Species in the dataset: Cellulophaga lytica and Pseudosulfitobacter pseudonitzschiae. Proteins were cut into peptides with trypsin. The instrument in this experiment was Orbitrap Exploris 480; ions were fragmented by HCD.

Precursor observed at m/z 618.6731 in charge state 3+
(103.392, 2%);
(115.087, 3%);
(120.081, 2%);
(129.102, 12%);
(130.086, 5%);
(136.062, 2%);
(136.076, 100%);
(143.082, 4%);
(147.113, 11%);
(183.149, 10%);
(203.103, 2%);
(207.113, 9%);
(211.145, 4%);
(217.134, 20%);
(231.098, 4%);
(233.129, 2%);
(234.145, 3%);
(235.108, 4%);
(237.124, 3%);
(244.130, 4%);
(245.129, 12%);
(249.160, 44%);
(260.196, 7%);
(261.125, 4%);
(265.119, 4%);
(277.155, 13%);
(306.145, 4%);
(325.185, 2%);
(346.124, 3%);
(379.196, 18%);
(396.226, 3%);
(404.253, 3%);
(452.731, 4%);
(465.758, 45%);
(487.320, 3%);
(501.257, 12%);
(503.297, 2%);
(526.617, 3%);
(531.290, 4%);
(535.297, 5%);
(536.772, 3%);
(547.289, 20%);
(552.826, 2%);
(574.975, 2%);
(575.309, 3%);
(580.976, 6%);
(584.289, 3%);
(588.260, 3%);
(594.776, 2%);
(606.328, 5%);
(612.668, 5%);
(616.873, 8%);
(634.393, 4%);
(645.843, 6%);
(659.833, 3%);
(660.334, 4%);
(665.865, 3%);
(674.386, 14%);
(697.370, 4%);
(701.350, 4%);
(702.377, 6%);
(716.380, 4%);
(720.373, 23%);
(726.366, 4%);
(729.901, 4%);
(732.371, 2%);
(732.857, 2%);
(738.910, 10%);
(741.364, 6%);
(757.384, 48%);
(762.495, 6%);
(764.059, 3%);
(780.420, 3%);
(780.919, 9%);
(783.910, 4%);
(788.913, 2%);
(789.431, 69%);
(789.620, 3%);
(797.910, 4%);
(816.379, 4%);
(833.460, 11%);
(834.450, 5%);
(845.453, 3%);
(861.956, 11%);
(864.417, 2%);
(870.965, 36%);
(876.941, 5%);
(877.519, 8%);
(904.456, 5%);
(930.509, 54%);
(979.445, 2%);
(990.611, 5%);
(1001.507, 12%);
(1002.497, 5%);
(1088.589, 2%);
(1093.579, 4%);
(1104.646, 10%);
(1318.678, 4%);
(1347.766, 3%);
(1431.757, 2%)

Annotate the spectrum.
147.113  y1 +K
260.196  y2 +I
487.320  y4 +NL
634.393  y5 +F
762.495  y6 +K
877.519  y7 +D
990.611  y8 +L
1104.646  y9 +N
552.826  y9^2
616.873  y10^2 +K
1347.766  y11 +D
674.386  y11^2
738.910  y12^2 +E
789.431  y13^2 +T
870.965  y14^2 +Y
580.976  y14^3
277.155  b2 +IY
864.417  b7
741.364  b12^2
797.910  b13^2 +L
129.102  y1-H2O
130.086  y1-NH3
665.865  y11-NH3^2
729.901  y12-H2O^2
780.420  y13-H2O^2
780.919  y13-NH3^2
861.956  y14-H2O^2
732.857  b12-NH3^2
788.913  b13-H2O^2
845.453  b14-H2O^2
249.160  a2
612.668  prec-H2O^3
203.103  int TE-CO
231.098  int TE
237.124  int YT-CO
244.130  int DK
265.119  int YT
346.124  int TED
503.297  int KFNL
120.081  immonium F
136.076  immonium Y

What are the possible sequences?
IYTEDKNLDKFNLIK
P(correct): 99%
Probable second peptide in the scan: YAPFPEEINR, 2+, precursor 618.31. Ions: b2 235.108, y4 531.290, y5 660.334, y6 757.384, y7 904.456, y8 1001.507